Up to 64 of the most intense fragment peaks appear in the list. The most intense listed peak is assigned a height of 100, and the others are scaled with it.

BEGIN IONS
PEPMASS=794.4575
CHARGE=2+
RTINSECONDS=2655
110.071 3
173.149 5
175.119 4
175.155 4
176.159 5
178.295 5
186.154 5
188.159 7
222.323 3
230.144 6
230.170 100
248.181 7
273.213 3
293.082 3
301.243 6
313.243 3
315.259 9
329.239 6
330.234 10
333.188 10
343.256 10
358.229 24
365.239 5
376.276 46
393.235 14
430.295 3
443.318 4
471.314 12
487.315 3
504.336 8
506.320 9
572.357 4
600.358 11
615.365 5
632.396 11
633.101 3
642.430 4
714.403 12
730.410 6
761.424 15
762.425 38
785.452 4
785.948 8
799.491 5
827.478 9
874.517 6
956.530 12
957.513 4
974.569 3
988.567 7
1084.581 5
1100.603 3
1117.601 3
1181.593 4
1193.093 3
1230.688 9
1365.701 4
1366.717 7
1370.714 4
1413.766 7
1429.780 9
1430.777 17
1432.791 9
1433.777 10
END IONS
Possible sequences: {"(+229.16)-QLENLEQQK(+229.16)": "99%"}
Modifications: a TMT 6/10/11-plex tag on the N-terminus and a TMT 6/10/11-plex tag on K9
Mass error: -1.8 ppm
Cleavages seen: 8 of 8
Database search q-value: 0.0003
Fragment ions:
y1	376.28
y2	504.34
y3	632.40
y4	761.42
y5	874.52
y6	988.57
y7	1117.60
y8	1230.69
b1	358.23
b2	471.31
b3	600.36
b4	714.40
b5	827.48
b6	956.53
b7	1084.58
y2-NH3	487.32
y3-NH3	615.37
a1	330.23
a2	443.32
a3	572.36
a5	799.49
parent-H2O^2	785.45
parent-NH3^2	785.95
tag ion	230.17

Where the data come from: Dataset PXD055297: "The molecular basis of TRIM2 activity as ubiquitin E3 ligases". The study's record names Homo sapiens and Mus musculus. The sample: method: TMT isobaric labelling, high pH reversed-phase fractionation, nanoLC-MS/MS DDA; fraction: fraction 11. Digest: trypsin. For these spectra the fragmentation method was HCD.